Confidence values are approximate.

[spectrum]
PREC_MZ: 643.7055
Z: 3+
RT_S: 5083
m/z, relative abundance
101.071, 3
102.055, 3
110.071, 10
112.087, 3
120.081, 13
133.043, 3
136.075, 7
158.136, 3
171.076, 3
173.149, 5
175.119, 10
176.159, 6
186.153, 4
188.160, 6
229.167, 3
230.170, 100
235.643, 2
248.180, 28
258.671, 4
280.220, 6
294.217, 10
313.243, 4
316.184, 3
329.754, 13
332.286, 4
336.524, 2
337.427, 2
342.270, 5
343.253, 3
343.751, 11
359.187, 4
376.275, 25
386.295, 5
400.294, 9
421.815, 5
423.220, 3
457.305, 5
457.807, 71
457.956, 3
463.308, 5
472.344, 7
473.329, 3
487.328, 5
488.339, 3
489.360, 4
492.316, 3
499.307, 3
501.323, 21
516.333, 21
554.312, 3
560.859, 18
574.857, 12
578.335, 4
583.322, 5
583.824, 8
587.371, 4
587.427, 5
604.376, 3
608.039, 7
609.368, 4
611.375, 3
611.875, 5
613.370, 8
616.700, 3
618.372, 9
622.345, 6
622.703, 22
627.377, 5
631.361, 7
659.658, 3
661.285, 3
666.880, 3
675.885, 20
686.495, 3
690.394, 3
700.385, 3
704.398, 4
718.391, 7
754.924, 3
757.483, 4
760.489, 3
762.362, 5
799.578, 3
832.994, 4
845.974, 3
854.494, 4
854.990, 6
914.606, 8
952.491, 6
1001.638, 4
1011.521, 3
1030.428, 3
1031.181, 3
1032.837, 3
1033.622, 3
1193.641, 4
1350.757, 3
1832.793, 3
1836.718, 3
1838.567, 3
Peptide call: (+229.16)-K(+229.16)VLDSFSNGM(+15.99)K(+229.16) (confident)
PTMs: a TMT 6/10/11-plex tag on the N-terminus, a TMT 6/10/11-plex tag on K1, oxidation on M10 and a TMT 6/10/11-plex tag on K11 | Chemical formula: C77[13C]12H148N17[15N]3O24S | Mass error: -3.3 ppm | Bonds covered: 8 of 10 | Protein: Hemoglobin subunit beta (HBB, P02070) | Neutral mass: 1928.095 Da
Matched peaks:
120.081  F immonium
230.170  intact tag
294.217  b1++
343.751  b2++
376.275  y1
400.294  b3++
457.807  b4++
492.316  b5-H2O++
501.323  b5++
516.333  y3-CH4SO
574.857  b6++
587.427  b1
609.368  b7-H2O++
618.372  b7++
666.880  b8-NH3++
686.495  b2
799.578  b3
914.606  b4
1001.638  b5

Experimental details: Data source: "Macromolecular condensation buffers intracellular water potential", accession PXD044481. The sample was obtained from Mus musculus. Experimental condition: material: primary lung fibroblasts; tmt channels: control, hypoosmotic, hyperosmotic, low temperature, high temperature (duplicates) mixed in one run. The protease here was trypsin. MS/MS on Q Exactive, fragmentation by HCD.